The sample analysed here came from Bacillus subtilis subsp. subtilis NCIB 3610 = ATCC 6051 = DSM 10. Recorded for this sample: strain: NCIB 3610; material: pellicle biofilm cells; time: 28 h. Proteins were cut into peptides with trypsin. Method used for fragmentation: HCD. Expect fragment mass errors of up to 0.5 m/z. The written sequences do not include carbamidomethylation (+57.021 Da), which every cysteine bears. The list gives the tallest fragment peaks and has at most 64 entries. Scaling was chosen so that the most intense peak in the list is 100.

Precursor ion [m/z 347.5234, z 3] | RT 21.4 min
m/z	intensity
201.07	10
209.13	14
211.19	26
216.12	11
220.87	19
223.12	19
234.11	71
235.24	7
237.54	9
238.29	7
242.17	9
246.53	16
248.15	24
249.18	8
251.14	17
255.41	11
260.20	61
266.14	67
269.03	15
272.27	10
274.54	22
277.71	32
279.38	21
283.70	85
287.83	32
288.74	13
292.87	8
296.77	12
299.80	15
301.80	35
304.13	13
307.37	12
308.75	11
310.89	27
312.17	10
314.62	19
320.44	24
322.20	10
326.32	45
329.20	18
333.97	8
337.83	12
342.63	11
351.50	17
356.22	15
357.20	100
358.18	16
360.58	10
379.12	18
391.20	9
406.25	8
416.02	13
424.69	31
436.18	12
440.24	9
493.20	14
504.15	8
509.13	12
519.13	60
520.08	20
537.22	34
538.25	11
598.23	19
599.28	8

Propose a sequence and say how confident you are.
1. GAHIGTM[+15.9949]PLK: 0.99

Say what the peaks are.
242.17 → y2-H2O
260.20 → y2
266.14 → b3
342.63 → b7 2+
357.20 → y3
358.18 → y3 13C
379.12 → b4
391.20 → b8 2+
436.18 → b5
504.15 → y4
537.22 → b6
538.25 → b6 13C

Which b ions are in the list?
b3, b4, b5, b6, b7 and b8.

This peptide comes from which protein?
Transaldolase (tal, P19669), residues 179 to 188.

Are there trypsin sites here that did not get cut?
No site was missed.

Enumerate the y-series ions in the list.
y2, y3 and y4.